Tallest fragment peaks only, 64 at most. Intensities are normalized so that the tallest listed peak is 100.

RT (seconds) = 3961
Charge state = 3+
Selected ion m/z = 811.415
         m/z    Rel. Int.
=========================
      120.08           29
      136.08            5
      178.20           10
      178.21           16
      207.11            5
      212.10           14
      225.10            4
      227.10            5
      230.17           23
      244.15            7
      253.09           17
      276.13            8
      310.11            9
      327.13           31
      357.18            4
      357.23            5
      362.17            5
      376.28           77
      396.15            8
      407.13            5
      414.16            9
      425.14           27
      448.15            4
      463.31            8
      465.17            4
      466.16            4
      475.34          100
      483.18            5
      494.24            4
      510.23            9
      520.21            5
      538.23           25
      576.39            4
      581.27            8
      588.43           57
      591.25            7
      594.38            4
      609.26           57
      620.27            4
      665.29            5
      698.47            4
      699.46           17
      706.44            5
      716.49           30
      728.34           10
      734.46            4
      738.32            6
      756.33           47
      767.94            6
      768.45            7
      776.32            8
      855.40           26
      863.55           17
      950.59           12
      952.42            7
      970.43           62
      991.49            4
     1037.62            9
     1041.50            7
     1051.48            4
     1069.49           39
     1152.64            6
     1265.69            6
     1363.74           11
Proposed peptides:
* DHGDLAFVDVPNDSSFQIVK[+229.1629] (99%)
PTMs: a TMT 6/10/11-plex tag on K20 | Chemical formula: C106[13C]4H167N26[15N]O35 | Calculated mass: 2431.2222 Da | Intensity explained: 85% | Backbone bonds with an ion: 17 of 19 | Species: Mus musculus | Precursor neutral mass: 2431.223 Da
Fragment annotation: y1 at 376.28 | y2 at 475.34 | y3 at 588.43 | y4 at 716.49 | y5 at 863.55 | y6 at 950.59 | y7 at 1037.62 | y8 at 1152.64 | y10 at 1363.74 | b2 at 253.09 | b3 at 310.11 | b4 at 425.14 | b5 at 538.23 | b6 at 609.26 | b7 at 756.33 | b8 at 855.40 | b9 at 970.43 | b10 at 1069.49 | y4-H2O at 698.47 | y4-NH3 at 699.46 | b4-H2O at 407.13 | b5-H2O at 520.21 | b6-H2O at 591.25 | b7-H2O at 738.32 | b9-H2O at 952.42 | b10-H2O at 1051.48 | a2 at 225.10 | a5 at 510.23 | a6 at 581.27 | a7 at 728.34 | a10 at 1041.50 | PN internal at 212.10 | FQ internal at 276.13 | PND internal at 327.13 | GDLA internal at 357.18 | FVD internal at 362.17 | PNDS internal at 414.16 | imm F at 120.08 | whole tag at 230.17

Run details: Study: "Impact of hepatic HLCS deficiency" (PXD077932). Sampled organism(s): Mus musculus. Sample details: run type: fraction series; material: liver; genotype: Hlcs floxed; time: 24 h fasted; tmt mix: eGFP-injected control and iCre-injected Hlcs liver knockout; fraction: 13. Digestion enzyme: trypsin. The mass spectrometer used was Orbitrap Fusion Lumos, with HCD as the fragmentation method.